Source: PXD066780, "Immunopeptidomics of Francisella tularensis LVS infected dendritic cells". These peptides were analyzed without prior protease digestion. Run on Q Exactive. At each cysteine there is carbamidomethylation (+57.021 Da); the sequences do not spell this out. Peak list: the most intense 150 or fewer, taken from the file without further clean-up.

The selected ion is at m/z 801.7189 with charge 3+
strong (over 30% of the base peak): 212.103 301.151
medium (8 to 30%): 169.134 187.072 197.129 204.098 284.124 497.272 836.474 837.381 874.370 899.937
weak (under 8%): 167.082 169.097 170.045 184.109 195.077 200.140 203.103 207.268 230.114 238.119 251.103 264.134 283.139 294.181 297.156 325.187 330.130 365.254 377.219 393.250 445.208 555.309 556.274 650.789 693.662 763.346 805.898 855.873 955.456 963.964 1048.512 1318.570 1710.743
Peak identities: y2 +NA (204.098) | y3 +P (301.151) | y5 +PV (497.272) | b6 (556.274) | b9 +GM(ox)N (874.370) | b13 (1318.570) | b16 +YTQ (1710.743) | b16++ (855.873) | y2-NH3 (187.072) | y3-H2O (283.139) | y3-NH3 (284.124) | b3-H2O (238.119) | b13-H2O++ (650.789) | internal-PV-CO (169.134) | internal-NP-CO (184.109) | internal-PV (197.129) | internal-NP (212.103) | internal-TQ (230.114) | internal-SY (251.103) | internal-PVP (294.181) | internal-QPV (325.187) | internal-PVPV (393.250) | internal-PPSY (445.208)
Rank 1: TGPDGKGM(ox)NPPSYYTQPVPVPNA (0.90)
Modified residues: oxidation on M8
Formula: C106H159N27O35S
Precursor mass error: +5.7 ppm
Matched intensity: 76%
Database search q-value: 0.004
Protein: Lipopolysaccharide-induced tumor necrosis factor-alpha factor homolog (Litaf, Q9JLJ0)
Location: 49-71
Taxon: Mus musculus
Order taken from the database: T1-K6, G7-N9, P10-Y13, Y14-Q16, P17-V18, P19-V20, N22-A23